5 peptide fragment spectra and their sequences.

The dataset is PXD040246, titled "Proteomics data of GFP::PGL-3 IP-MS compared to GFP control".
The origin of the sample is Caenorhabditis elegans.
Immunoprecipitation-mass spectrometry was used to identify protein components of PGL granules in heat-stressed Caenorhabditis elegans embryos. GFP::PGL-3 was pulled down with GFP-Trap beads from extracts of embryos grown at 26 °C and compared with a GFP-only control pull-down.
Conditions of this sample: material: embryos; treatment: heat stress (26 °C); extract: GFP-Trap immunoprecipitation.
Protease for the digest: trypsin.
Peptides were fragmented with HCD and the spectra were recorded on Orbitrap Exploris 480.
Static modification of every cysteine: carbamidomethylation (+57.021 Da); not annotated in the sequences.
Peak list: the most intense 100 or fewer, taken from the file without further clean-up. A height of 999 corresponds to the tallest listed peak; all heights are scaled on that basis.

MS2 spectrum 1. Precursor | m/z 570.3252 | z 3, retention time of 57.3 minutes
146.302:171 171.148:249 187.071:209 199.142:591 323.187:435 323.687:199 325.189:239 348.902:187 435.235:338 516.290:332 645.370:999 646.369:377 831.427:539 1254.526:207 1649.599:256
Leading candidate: VVLPLNELGEPIYPR
Estimated confidence: 90%
PTMs: none; Molecular formula: C80H129N19O22; Species: Caenorhabditis elegans; Neutral mass: 1707.954 Da
Ion assignments:
645.370 y5
199.142 b2
831.427 y7
323.187 y5²⁺
646.369 y5 M+1
435.235 y3
171.148 a2
187.071 GE internal
323.687 y5²⁺ M+1

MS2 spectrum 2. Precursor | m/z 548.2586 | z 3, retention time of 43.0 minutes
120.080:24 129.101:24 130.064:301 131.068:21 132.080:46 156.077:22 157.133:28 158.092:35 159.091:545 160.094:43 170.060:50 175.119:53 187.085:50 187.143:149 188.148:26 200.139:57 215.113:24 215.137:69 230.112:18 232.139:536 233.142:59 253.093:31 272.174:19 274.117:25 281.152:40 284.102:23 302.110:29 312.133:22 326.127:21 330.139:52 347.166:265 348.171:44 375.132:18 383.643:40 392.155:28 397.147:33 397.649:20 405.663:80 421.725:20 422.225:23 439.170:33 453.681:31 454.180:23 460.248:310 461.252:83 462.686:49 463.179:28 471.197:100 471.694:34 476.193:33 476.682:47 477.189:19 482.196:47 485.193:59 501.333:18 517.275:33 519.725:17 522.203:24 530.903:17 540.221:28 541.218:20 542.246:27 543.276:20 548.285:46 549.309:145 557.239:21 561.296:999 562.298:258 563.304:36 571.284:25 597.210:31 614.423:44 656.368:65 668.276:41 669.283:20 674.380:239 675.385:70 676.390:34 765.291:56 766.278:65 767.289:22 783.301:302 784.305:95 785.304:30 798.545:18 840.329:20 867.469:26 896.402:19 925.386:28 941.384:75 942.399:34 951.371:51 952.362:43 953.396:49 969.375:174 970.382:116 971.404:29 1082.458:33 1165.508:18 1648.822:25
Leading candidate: WDHTQDWLTIDGR
Estimated confidence: 99%
PTMs: none; Molecular formula: C73H103N21O23; Species: Caenorhabditis elegans; Neutral mass: 1641.754 Da
Ion assignments:
561.296 y5
159.091 imm W
232.139 y2
460.248 y4
783.301 b6
347.166 y3
562.298 y5 M+1
674.380 y6
969.375 b7
187.143 LT-CO internal
970.382 b7 M+1
784.305 b6 M+1
461.252 y4 M+1
941.384 a7
675.385 y6 M+1
215.137 LT internal
766.278 b6-NH3
656.368 y6-H2O
485.193 b7²⁺
233.142 y2 M+1
765.291 b6-H2O
175.119 y1
330.139 y3-NH3
951.371 b7-H2O
476.682 b7-NH3²⁺
482.196 DHTQ internal
348.171 y3 M+1
160.094 imm W M+1
952.362 b7-NH3
668.276 b5
383.643 b6-NH3²⁺
281.152 y5²⁺
563.304 y5 M+2
158.092 y1-NH3
676.390 y6 M+2
439.170 b3
1082.458 b8
476.193 b7-H2O²⁺
253.093 DH internal
785.304 b6 M+2
302.110 b2
540.221 b4
392.155 b6²⁺
542.246 parent-H2O³⁺
188.148 LT-CO internal M+1
274.117 a2
522.203 b4-H2O
215.113 y2-NH3
284.102 b2-H2O
422.225 y7-NH3²⁺
326.127 b5-NH3²⁺
543.276 y9-H2O²⁺
669.283 b5 M+1
421.725 y7-H2O²⁺
477.189 b7-NH3²⁺ M+1
230.112 TQ internal
1165.508 b9-H2O

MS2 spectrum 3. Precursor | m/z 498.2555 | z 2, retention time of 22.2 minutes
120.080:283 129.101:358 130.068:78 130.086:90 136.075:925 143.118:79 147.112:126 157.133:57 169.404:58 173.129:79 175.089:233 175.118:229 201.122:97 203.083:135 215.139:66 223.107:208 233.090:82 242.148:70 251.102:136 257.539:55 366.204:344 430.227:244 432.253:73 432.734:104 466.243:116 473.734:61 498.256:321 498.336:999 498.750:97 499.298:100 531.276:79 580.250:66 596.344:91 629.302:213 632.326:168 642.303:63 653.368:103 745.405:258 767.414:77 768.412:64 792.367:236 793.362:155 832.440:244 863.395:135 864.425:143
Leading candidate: YSLTTPADK
Estimated confidence: 99%
PTMs: none; Molecular formula: C44H70N10O16; Species: Caenorhabditis elegans; Neutral mass: 994.496 Da
Ion assignments:
136.075 imm Y
129.101 y1-H2O
498.256 parent²⁺
745.405 y7
832.440 y8
430.227 y4
223.107 a2
632.326 y6
251.102 b2
147.112 y1
201.122 SL internal
130.086 y1-NH3
233.090 b2-H2O
173.129 SL-CO internal
531.276 y5
215.139 LT internal

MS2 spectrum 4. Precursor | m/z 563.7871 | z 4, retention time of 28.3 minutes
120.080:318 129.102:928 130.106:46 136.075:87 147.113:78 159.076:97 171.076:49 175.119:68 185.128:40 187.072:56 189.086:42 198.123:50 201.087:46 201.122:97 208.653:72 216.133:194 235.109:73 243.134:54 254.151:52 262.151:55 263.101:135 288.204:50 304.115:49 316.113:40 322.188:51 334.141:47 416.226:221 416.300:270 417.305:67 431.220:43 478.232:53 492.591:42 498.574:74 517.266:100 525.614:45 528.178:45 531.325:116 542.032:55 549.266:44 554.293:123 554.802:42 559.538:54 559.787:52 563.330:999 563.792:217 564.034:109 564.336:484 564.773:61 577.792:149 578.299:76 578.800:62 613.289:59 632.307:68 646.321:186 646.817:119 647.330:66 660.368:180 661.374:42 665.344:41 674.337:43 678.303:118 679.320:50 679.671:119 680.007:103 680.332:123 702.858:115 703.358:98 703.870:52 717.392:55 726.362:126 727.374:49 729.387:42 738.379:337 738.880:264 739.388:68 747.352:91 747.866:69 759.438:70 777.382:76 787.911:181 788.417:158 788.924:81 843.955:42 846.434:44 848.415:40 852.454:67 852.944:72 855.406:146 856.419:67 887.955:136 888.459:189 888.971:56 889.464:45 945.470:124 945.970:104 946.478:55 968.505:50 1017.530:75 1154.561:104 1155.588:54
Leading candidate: SKFDAEVALHHEEVEDLRK
Estimated confidence: 99%
PTMs: none; Molecular formula: C98H154N28O33; Species: Caenorhabditis elegans; Neutral mass: 2251.119 Da
Ion assignments:
129.102 y1-H2O
738.379 y12²⁺
120.080 imm F
416.300 y3
738.880 y12²⁺ M+1
216.133 b2
888.459 y15²⁺ M+1
646.321 y10²⁺
787.911 y13²⁺
660.368 y5
788.417 y13²⁺ M+1
577.792 y9²⁺
887.955 y15²⁺
263.101 FD internal
945.470 y16²⁺
679.671 y17³⁺
646.817 y10²⁺ M+1
678.303 b6
531.325 y4
702.858 y11²⁺
945.970 y16²⁺ M+1
1154.561 y9
680.007 y17³⁺ M+1
703.358 y11²⁺ M+1
159.076 DA-CO internal
747.352 b13²⁺
788.924 y13²⁺ M+2
147.113 y1
578.299 y9²⁺ M+1
777.382 b7
1017.530 y8
498.574 b13³⁺
235.109 FD-CO internal
208.653 y3²⁺
759.438 y6
739.388 y12²⁺ M+2
852.454 y14²⁺
417.305 y3 M+1
578.800 y9²⁺ M+2
187.072 DA internal
542.032 y18⁴⁺
946.478 y16²⁺ M+2
559.538 parent-NH3⁴⁺
478.232 b4
559.787 parent-NH3⁴⁺ M+1
322.188 ALH internal
198.123 b2-H2O
334.141 FDA internal
130.106 y1-H2O M+1
201.087 AE internal
525.614 y13³⁺
549.266 b5
431.220 y10³⁺
492.591 y12³⁺
661.374 y5 M+1
729.387 y12-H2O²⁺
185.128 AL internal
848.415 b8
316.113 DAE internal

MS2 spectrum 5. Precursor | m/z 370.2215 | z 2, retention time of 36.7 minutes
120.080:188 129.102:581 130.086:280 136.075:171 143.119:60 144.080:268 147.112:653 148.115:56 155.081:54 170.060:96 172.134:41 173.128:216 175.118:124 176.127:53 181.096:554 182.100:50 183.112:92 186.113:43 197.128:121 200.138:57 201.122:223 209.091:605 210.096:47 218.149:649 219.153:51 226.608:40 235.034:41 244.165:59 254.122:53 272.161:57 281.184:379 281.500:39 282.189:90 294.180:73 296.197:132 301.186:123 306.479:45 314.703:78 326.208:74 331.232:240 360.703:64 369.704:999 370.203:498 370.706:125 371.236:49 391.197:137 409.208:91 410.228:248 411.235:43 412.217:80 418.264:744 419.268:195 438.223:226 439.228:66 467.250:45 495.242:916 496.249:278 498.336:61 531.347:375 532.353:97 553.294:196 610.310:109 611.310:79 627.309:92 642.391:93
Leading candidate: (-17.03)-QPLSLAK
Estimated confidence: 99%
PTMs: cyclisation to pyroglutamate on the N-terminus; Molecular formula: C34H58N8O10; Species: Caenorhabditis elegans; Neutral mass: 738.428 Da
Ion assignments:
418.264 y4
147.112 y1
218.149 y2
209.091 b2
129.102 y1-H2O
181.096 a2
531.347 y5
130.086 y1-NH3
331.232 y3
201.122 y2-NH3
419.268 y4 M+1
391.197 b4-H2O
532.353 y5 M+1
409.208 b4
314.703 y6²⁺
294.180 a3
272.161 SLA internal
200.138 y2-H2O
148.115 y1 M+1
219.153 y2 M+1
182.100 a2 M+1
210.096 b2 M+1